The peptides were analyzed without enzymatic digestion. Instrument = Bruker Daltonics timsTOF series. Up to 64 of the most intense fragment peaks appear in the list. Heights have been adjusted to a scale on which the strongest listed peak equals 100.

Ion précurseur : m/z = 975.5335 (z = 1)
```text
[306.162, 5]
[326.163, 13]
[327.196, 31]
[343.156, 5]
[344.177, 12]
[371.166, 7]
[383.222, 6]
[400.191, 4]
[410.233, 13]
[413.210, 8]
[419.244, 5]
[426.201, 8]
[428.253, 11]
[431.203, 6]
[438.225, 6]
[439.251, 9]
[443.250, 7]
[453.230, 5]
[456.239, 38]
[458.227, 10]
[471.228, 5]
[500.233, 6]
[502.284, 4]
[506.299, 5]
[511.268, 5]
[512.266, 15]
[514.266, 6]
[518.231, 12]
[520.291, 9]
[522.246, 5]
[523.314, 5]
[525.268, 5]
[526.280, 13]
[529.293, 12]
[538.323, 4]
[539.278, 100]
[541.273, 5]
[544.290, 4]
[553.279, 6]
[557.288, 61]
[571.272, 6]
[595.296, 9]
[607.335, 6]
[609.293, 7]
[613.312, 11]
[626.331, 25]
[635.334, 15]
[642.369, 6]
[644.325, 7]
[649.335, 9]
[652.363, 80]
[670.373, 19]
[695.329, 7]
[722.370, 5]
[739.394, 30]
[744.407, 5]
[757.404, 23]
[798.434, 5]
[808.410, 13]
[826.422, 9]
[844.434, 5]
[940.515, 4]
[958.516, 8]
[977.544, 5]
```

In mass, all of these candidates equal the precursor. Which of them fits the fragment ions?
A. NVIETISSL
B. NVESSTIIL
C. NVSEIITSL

NVIETISSL (A).

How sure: confident, 99%
Peak identities: 306.162: y3; 326.163: int. IET-H2O; 327.196: b3; 344.177: int. IET; 419.244: y4; 431.203: int. ETIS; 438.225: b4-H2O; 443.250: int. VIET; 456.239: b4; 502.284: y5-H2O; 520.291: y5; 529.293: a5; 539.278: b5-H2O; 557.288: b5; 642.369: a6; 649.335: y6; 652.363: b6-H2O; 670.373: b6; 739.394: b7-H2O; 744.407: y7-H2O; 757.404: b7; 826.422: b8-H2O; 844.434: b8; 958.516: p-NH3